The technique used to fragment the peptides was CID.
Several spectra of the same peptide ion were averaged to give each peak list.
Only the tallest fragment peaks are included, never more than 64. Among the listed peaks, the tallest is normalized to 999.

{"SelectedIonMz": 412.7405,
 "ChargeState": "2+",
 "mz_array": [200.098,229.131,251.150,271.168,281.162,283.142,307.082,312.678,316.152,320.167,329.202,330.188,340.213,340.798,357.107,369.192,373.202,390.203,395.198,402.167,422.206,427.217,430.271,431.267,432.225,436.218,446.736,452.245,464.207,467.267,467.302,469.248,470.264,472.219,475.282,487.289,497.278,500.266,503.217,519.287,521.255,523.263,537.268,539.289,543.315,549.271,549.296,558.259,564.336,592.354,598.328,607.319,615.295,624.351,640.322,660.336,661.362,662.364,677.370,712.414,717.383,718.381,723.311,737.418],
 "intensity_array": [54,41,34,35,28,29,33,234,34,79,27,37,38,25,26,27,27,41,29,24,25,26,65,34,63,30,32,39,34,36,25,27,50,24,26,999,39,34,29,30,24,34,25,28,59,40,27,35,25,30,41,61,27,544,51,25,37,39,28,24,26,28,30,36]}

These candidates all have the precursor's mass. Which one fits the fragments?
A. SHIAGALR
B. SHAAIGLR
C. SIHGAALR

C, namely SIHGAALR. Matched b and y ions stand at 3 for A, 2 for B and 7 for C.

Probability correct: 99%
Annotation: y4 = 430.271; y5 = 487.289; y6 = 624.351; y6++ = 312.678; y7 = 737.418; b4 = 395.198; b6 = 537.268; y2-NH3 = 271.168; y5-NH3 = 470.264; y6-NH3 = 607.319; b3-H2O = 320.167; internal GAA = 200.098; internal IH = 251.150; y4 isotope = 431.267